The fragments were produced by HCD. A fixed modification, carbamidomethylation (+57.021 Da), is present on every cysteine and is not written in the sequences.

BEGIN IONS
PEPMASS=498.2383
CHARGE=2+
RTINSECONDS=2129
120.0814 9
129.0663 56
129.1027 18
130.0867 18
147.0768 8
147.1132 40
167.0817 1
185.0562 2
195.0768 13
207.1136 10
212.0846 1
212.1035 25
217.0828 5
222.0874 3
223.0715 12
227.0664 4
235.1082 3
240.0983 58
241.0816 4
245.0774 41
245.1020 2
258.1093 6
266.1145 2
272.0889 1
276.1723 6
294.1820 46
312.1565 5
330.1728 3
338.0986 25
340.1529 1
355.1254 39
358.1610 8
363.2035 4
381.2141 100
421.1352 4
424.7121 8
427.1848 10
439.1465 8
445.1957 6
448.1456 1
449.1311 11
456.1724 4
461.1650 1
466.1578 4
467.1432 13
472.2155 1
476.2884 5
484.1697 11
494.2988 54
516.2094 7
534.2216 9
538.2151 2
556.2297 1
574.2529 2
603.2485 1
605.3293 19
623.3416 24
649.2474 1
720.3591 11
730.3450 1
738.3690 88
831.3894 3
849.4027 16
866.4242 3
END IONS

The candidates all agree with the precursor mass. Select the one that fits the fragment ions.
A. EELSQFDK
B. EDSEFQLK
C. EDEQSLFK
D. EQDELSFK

Candidate D. b and y ions matched to peaks: 2 for A, 3 for B, 5 for C and 8 for D.

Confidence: 99%
Peak assignments:
* 120.0814 = imm. F
* 129.1027 = y1-H2O+
* 130.0867 = y1-NH3+
* 147.1132 = y1+
* 207.1136 = int. SF-CO
* 217.0828 = int. DE-CO
* 227.0664 = int. DE-H2O
* 235.1082 = int. SF
* 240.0983 = b2-H2O+
* 241.0816 = b2-NH3+
* 245.0774 = int. DE
* 258.1093 = b2+
* 276.1723 = y2-H2O+
* 294.1820 = y2+
* 340.1529 = int. DEL-H2O
* 355.1254 = b3-H2O+
* 358.1610 = int. DEL
* 363.2035 = y3-H2O+
* 381.2141 = y3+
* 424.7121 = y7-H2O++
* 445.1957 = int. DELS
* 476.2884 = y4-H2O+
* 484.1697 = b4-H2O+
* 494.2988 = y4+
* 605.3293 = y5-H2O+
* 623.3416 = y5+
* 720.3591 = y6-H2O+
* 738.3690 = y6+
* 849.4027 = y7-NH3+
* 866.4242 = y7+